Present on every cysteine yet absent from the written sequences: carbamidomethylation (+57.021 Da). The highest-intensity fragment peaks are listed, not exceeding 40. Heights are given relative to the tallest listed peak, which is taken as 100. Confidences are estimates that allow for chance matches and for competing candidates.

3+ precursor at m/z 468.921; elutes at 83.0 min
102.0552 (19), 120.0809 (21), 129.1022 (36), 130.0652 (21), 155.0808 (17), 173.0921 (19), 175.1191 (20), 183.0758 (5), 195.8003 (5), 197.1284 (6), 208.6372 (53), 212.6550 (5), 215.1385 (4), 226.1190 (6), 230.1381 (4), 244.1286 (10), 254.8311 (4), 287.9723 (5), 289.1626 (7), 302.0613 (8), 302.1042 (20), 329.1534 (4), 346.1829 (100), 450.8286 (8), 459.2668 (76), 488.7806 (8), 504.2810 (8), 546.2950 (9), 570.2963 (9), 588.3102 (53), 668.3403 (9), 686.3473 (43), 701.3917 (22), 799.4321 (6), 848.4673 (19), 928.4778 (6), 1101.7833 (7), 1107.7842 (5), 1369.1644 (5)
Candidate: EALDKFLEIGNR - firm
Molecular formula: C62H101N17O20
Calculated monoisotopic mass: 1403.7409 Da
Cleavages seen: 9 of 11
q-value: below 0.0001
Protein: Dipeptidase PepV (BSQ49_08040, A0A3Q8CKJ9)
Precursor neutral mass: 1403.741 Da
Order not shown by the fragments: E1-L3
Fragment ions:
m/z 346.1829: y_3
m/z 459.2668: y_4
m/z 588.3102: y_5
m/z 686.3473: b_6-H2O
m/z 701.3917: y_6
m/z 120.0809: Imm-F
m/z 175.1191: y_1
m/z 102.0552: a_1
m/z 848.4673: y_7
m/z 173.0921: a_2
m/z 244.1286: internal DK
m/z 570.2963: y_5-H2O
m/z 546.2950: y_9++
m/z 488.7806: y_8++
m/z 504.2810: internal LDKF
m/z 289.1626: y_2
m/z 928.4778: b_8-H2O
m/z 799.4321: b_7-H2O
m/z 183.0758: b_2-H2O
m/z 329.1534: y_3-NH3
m/z 230.1381: y_4++

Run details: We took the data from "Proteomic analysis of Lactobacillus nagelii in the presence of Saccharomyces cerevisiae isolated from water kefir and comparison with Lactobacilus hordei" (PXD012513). Recorded for this sample: organism: Liquorilactobacillus hordei; strain: TMW 1.1822; material: whole culture cells; treatment: none (single culture); time: 10 hour; medium: water kefir medium. The digestion used trypsin. The fragmentation method was HCD, and the measurements were made on Q Exactive HF.